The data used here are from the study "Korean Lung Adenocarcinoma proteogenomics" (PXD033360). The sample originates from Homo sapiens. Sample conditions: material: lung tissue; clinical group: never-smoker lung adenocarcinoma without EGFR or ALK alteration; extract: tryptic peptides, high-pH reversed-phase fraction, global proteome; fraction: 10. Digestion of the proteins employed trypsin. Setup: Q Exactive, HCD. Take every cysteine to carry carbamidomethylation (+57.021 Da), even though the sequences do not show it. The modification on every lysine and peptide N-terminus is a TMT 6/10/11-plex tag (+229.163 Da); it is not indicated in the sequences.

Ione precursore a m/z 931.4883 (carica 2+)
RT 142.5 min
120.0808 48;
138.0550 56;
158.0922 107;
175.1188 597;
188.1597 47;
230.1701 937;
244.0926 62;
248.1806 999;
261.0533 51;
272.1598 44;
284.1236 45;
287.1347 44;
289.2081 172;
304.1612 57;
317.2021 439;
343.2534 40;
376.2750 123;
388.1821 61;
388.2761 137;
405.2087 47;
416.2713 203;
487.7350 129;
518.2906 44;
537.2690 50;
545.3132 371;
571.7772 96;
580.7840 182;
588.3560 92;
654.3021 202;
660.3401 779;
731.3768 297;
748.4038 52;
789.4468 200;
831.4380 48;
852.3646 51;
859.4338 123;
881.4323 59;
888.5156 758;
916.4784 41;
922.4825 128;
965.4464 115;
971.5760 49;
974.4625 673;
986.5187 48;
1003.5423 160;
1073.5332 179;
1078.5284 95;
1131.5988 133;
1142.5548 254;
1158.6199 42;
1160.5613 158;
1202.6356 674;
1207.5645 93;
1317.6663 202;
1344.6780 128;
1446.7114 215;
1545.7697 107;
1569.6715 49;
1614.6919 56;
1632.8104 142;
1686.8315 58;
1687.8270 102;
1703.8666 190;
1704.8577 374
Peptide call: SVEDAQDVSLALTQ(deam)R, secure
Elemental formula: C75[13C]4H133N20[15N]O30 | Error: -0.6 ppm | Bonds covered: 13 of 14 | Protein match: Collagen alpha-3(VI) chain (COL6A3, P12111) | Location: 1755-1769 | Protein's organism: Homo sapiens | Precursor neutral mass: 1860.962 Da | Stretches of unproven order: L10-A11
Annotation: 158.0922 (y1-NH3); 175.1188 (y1); 230.1701 (intact tag); 244.0926 (QD internal); 272.1598 (SLA internal); 287.1347 (y2-NH3); 289.2081 (a1); 304.1612 (y2); 317.2021 (b1); 388.1821 (y3-NH3); 388.2761 (a2); 405.2087 (y3); 416.2713 (b2); 518.2906 (y4); 545.3132 (b3); 660.3401 (b4); 731.3768 (b5); 789.4468 (y7); 831.4380 (a6); 859.4338 (b6); 888.5156 (y8); 922.4825 (p-H2O++); 974.4625 (b7); 986.5187 (y9-NH3); 1003.5423 (y9); 1073.5332 (b8); 1131.5988 (y10); 1142.5548 (b9-H2O); 1160.5613 (b9); 1202.6356 (y11); 1317.6663 (y12); 1344.6780 (b11); 1446.7114 (y13); 1545.7697 (y14)